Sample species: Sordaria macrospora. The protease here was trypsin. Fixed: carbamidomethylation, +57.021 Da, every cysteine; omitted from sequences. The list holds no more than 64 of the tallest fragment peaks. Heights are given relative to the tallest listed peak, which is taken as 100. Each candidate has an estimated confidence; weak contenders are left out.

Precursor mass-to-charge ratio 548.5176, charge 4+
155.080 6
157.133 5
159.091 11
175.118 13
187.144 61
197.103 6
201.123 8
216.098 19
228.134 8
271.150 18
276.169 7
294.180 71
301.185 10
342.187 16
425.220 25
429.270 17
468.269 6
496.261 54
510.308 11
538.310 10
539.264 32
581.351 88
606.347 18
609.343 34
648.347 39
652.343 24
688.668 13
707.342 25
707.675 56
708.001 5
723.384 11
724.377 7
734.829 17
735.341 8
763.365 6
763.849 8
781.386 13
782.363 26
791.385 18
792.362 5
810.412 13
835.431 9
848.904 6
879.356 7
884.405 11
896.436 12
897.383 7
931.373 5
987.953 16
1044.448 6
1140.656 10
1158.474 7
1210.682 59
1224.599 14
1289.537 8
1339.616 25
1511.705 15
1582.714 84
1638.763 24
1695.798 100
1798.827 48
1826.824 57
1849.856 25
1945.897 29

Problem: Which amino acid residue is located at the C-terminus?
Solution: Residue: lysine (K).

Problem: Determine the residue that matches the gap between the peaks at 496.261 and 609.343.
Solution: The observed gap, 113.082, agrees with the residue mass of leucine or isoleucine (L/I), 113.084.

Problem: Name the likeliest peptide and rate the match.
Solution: AGGRPGLGGEDREESALNMFK, probability 99%

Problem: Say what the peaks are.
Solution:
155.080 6 internal PG
157.133 5 ?
159.091 11 ?
175.118 13 ?
187.144 61 ?
197.103 6 ?
201.123 8 ?
216.098 19 ?
228.134 8 internal LN
271.150 18 internal GGR
276.169 7 y2-H2O
294.180 71 y2
301.185 10 ?
342.187 16 b4
425.220 25 y3
429.270 17 ?
468.269 6 a6
496.261 54 b6
510.308 11 ?
538.310 10 ?
539.264 32 y4
581.351 88 a7
606.347 18 ?
609.343 34 b7
648.347 39 b8-H2O
652.343 24 y5
688.668 13 ?
707.342 25 y20^3
707.675 56 y20^3 isotope
708.001 5 ?
723.384 11 b9
724.377 7 ?
734.829 17 b15^2
735.341 8 ?
763.365 6 ?
763.849 8 ?
781.386 13 ?
782.363 26 ?
791.385 18 ?
792.362 5 ?
810.412 13 y7
835.431 9 ?
848.904 6 ?
879.356 7 ?
884.405 11 ?
896.436 12 ?
897.383 7 ?
931.373 5 ?
987.953 16 ?
1044.448 6 ?
1140.656 10 ?
1158.474 7 ?
1210.682 59 ?
1224.599 14 y10
1289.537 8 ?
1339.616 25 y11
1511.705 15 ?
1582.714 84 y14
1638.763 24 ?
1695.798 100 y15
1798.827 48 ?
1826.824 57 ?
1849.856 25 y17
1945.897 29 ?